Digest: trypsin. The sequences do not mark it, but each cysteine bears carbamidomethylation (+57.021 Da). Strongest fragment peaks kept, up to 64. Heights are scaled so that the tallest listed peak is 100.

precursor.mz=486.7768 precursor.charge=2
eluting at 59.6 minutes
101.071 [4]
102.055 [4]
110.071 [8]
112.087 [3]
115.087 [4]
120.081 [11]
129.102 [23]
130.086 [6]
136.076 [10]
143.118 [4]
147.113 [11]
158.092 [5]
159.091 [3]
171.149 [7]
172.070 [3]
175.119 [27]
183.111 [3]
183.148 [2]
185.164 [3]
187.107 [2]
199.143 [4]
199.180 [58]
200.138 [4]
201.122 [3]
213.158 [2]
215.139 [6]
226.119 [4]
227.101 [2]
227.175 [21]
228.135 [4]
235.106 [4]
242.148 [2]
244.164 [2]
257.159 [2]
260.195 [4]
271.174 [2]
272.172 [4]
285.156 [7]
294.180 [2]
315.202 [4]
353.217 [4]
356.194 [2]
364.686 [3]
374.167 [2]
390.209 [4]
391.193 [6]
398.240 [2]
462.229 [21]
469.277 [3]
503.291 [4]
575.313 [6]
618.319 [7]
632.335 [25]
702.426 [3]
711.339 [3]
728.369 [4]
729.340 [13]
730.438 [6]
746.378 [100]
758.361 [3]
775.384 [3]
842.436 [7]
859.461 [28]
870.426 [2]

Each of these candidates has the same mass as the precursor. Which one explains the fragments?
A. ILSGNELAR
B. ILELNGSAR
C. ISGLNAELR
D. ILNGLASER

D. How many b and y ions match? 4 for A, 5 for B, 3 for C and 9 for D.

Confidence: confident, 99%
Ion assignments: 102.055 = imm(E), 112.087 = imm(R-NH3), 158.092 = y1-NH3, 172.070 = internal NG, 175.119 = y1, 199.180 = a2, 200.138 = internal LN-CO, 227.175 = b2, 228.135 = internal LN, 242.148 = internal GLA, 285.156 = internal LNG, 356.194 = internal NGLA, 364.686 = y7-H2O++, 374.167 = y3-NH3, 391.193 = y3, 398.240 = b4, 462.229 = y4, 575.313 = y5, 632.335 = y6, 728.369 = y7-H2O, 746.378 = y7, 842.436 = y8-NH3, 859.461 = y8